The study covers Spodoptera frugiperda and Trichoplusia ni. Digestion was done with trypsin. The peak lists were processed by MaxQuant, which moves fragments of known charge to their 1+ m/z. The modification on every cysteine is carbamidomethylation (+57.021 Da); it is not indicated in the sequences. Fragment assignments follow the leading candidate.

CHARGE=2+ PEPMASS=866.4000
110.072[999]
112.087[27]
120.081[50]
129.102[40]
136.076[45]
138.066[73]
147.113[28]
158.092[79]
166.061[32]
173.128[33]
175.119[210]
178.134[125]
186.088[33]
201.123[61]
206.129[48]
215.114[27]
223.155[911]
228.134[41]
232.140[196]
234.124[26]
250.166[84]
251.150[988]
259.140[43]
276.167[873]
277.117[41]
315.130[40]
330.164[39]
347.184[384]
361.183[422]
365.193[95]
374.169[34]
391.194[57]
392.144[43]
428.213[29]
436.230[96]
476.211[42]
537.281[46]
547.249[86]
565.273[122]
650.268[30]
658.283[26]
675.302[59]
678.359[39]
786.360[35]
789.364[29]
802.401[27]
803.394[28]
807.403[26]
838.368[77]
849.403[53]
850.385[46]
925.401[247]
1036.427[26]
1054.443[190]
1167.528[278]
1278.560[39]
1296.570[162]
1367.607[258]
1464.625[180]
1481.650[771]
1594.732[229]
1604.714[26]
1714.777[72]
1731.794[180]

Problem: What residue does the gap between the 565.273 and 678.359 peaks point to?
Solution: The gap comes to 113.086. The residue that fits is leucine or isoleucine (L/I), residue mass 113.084.

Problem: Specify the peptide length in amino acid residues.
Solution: Residues: 15.

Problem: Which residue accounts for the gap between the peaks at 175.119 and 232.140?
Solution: The interval measures 57.021 and matches glycine (G), residue mass 57.021.

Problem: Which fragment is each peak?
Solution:
110.072  Imm-H
112.087  Imm-R-NH3
136.076  Imm-Y
158.092  y1-NH3
175.119  y1
186.088  NA internal
215.114  y2-NH3
223.155  a2
228.134  LN internal
232.140  y2
251.150  b2
315.130  NAE internal
330.164  LES internal
347.184  b3-H2O
361.183  y3
365.193  b3
428.213  LNAE internal
436.230  b4
476.211  y4
537.281  a5
547.249  y5
565.273  b5
658.283  y6-NH3
675.302  y6
678.359  b6
789.364  y14-NH3 2+
807.403  b7
838.368  y7
925.401  y8
1036.427  y9-H2O
1054.443  y9
1167.528  y10
1278.560  y11-H2O
1296.570  y11
1367.607  y12
1464.625  y13-NH3
1481.650  y13
1594.732  y14
1731.794  p

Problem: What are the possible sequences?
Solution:
#1 HLNAELESYQADEGR, probability 0.99